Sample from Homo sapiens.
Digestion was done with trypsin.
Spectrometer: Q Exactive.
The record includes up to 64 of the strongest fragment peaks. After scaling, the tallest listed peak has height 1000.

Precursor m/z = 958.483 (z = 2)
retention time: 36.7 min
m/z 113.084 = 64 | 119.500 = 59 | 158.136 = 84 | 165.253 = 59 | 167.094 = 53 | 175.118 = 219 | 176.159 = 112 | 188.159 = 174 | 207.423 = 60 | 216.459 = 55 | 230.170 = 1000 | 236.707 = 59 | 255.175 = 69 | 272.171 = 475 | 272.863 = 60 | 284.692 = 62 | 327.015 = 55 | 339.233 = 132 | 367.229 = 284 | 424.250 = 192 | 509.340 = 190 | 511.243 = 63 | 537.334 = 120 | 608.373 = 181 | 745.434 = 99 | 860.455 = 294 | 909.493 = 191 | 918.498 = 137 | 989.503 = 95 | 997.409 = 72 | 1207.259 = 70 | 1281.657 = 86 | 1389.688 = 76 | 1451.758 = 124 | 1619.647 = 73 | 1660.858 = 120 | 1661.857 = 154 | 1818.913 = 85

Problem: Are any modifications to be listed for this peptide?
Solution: Yes, it has a TMT 6/10/11-plex tag on the N-terminus, a TMT 6/10/11-plex tag on K9 and phosphorylation on S10.

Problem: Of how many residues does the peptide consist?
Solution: The peptide has 12 residues.

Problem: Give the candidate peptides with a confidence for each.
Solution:
#1 [TMT6plex]-HGLAHDEMK[TMT6plex]S[Phospho]PR (0.99)

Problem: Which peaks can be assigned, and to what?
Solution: 175.118 -> y1 +R | 272.171 -> y2 +P | 367.229 -> b1 +[TMT6plex]-H | 424.250 -> b2 +G | 537.334 -> b3 +L | 608.373 -> b4 +A | 745.434 -> b5 +H | 860.455 -> b6 +D | 989.503 -> b7 +E | 1281.657 -> y9-98 | 1451.758 -> y11-98 | 339.233 -> a1 | 509.340 -> a3 | 909.493 -> p-98^2 | 230.170 -> tag ion